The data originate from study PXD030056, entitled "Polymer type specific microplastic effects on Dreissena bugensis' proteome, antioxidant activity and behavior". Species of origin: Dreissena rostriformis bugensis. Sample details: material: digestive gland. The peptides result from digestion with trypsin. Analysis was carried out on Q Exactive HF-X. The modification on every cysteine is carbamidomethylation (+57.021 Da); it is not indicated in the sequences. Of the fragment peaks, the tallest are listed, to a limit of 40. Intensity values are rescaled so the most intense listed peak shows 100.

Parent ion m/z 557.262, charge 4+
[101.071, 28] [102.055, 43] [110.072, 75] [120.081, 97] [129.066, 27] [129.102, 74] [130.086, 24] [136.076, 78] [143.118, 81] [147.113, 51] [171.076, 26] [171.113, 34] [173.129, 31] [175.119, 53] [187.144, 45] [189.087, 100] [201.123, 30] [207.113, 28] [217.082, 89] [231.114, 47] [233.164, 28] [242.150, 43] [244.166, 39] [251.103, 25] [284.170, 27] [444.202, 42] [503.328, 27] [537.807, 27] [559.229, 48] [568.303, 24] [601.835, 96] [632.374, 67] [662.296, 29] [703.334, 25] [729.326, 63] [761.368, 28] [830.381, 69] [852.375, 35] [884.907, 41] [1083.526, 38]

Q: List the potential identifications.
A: AGISESFEGHQGPVTGIDCHK
Match confidence: firm, 99%

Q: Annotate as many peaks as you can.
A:
m/z 120.08: Imm-F
m/z 110.07: Imm-H
m/z 129.10: y1-H2O+
m/z 830.38: y7+
m/z 729.33: y6+
m/z 147.11: y1+
m/z 559.23: y4+
m/z 242.15: b3+
m/z 102.06: Imm-E
m/z 444.20: y3+
m/z 884.91: y16++
m/z 1083.53: y10+
m/z 662.30: y18+++
m/z 101.07: a2+
m/z 129.07: b2+
m/z 284.17: y2+
m/z 703.33: y13++
m/z 130.09: y1-NH3+

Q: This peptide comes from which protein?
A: Cytoplasmic dynein 1 intermediate chain 2 (DPMN_031507, A0A9D4RI41, Dreissena polymorpha), residues 313 to 333.

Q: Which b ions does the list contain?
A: b2 and b3.